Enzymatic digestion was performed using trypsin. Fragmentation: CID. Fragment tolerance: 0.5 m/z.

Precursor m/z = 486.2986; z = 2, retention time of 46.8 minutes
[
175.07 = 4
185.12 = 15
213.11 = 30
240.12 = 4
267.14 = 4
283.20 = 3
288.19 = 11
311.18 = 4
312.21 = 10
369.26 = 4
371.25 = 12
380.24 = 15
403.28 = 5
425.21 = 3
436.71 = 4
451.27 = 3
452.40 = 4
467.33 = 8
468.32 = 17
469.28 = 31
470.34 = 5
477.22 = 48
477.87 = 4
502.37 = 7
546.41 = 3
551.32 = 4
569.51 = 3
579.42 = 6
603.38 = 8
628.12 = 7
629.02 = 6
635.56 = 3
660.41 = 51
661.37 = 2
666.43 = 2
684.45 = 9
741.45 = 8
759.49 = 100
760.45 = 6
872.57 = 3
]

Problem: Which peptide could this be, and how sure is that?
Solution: {"VLVGTVDLR": "very high, 99%"}

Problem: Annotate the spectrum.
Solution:
m/z 175.07: y1
m/z 185.12: a2
m/z 213.11: b2
m/z 288.19: y2
m/z 312.21: b3
m/z 369.26: b4
m/z 371.25: y7-H2O^2+
m/z 380.24: y7^2+
m/z 403.28: y3
m/z 452.40: b5-H2O
m/z 470.34: b5
m/z 477.22: p-H2O^2+
m/z 502.37: y4
m/z 551.32: b6-H2O
m/z 569.51: b6
m/z 603.38: y5
m/z 660.41: y6
m/z 661.37: y6 13C
m/z 666.43: b7-H2O
m/z 684.45: b7
m/z 741.45: y7-H2O
m/z 759.49: y7
m/z 760.45: y7 13C
m/z 872.57: y8